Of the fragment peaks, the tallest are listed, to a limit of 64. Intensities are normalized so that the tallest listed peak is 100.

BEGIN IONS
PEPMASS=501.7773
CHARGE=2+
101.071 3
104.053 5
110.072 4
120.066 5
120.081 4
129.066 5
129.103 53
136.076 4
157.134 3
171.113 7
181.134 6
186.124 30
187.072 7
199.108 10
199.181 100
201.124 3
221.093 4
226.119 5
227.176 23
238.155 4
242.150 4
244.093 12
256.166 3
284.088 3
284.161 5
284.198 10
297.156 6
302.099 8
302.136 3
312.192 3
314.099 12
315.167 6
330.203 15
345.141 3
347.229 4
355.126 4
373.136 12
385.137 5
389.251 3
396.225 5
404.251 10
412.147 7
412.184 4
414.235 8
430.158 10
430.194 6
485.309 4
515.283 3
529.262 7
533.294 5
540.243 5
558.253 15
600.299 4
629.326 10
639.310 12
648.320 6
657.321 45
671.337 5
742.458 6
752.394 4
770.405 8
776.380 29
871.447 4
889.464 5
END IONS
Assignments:
y1	120.066
a2	199.181
y2-18	201.124
b2	227.176
int(LGA)	242.150
int(GAD)	244.093
int(DEG-18)	284.088
b3	284.198
int(EGK-18)	297.156
int(DEG)	302.099
int(EGK)	315.167
y3-17	330.203
y3	347.229
int(GADE)	373.136
y4	404.251
int(EGKV)	414.235
int(DEGK)	430.194
y5-18	515.283
y5	533.294
y6	648.320
y8	776.380
y9-18	871.447
y9	889.464
Putative IDs:
1) LLGADEGKVT (prob. 99%)
Modified residues: none
Elemental formula: C43H75N11O16
Monoisotopic mass: 1001.5393 Da
Cleavages seen: 8 of 9
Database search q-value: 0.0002
From protein: NADH-ubiquinone oxidoreductase 75 kDa subunit, mitochondrial (nuo-5, Q9N4Y8)
Protein positions: 547-556
Species: Caenorhabditis elegans
Observed mass: 1001.540 Da
Termini: one end was not made by the enzyme
Order not shown by the fragments: K8-V9

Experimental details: Species of origin: Caenorhabditis elegans. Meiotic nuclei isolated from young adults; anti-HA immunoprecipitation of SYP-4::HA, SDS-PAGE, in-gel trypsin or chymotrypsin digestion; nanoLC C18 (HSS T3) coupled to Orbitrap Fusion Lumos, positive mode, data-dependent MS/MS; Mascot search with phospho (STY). Experimental condition: strain: syp-4::ha(ie29); gfp::cosa-1(meIs8); genotype: HA-tagged SYP-4, GFP-tagged COSA-1; material: meiotic nuclei from germline; time: young adult (48 hours after L1); medium: peptone-enriched nematode growth medium with E. coli OP50; treatment: bait: anti-HA antibody (SYP-4::HA); extract: anti-HA immunoprecipitation, in-gel digestion. The sample was digested using chymotrypsin.